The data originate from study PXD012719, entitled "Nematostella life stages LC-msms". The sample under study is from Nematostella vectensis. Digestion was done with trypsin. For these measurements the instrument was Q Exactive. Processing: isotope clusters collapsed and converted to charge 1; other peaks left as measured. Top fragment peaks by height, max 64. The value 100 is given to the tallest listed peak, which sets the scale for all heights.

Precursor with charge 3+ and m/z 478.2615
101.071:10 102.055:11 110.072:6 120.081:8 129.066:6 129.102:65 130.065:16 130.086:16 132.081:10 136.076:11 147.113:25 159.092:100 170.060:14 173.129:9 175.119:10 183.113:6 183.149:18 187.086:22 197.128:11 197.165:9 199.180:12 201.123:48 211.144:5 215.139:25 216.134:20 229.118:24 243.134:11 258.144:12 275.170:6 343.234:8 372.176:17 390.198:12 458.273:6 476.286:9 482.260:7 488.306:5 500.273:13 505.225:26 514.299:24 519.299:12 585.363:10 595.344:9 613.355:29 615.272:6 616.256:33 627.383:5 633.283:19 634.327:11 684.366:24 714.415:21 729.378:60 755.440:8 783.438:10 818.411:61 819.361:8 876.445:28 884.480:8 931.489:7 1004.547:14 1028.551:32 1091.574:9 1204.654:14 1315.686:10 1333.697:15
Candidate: VELSKFPEEVQK
Chance of being right: 0.99
PTMs: none
Formula: C65H105N15O21
Theoretical neutral mass: 1431.7609 Da
Mass error: +1.2 ppm
Bond coverage: 8 of 11
Protein match: Ferrochelatase (NEMVEDRAFT_v1g186132, A7S629)
Protein's organism: Nematostella vectensis
Observed mass: 1431.763 Da
What each peak is: 101.071: immonium Q, 102.055: immonium E, 120.081: immonium F, 129.102: y1-H2O, 130.086: y1-NH3, 147.113: y1, 201.123: a2, 229.118: b2, 258.144: y2-NH3, 275.170: y2, 476.286: int(LSKF), 729.378: y6, 783.438: b7-H2O, 876.445: y7, 1004.547: y8, 1091.574: y9, 1204.654: y10, 1315.686: y11-H2O, 1333.697: y11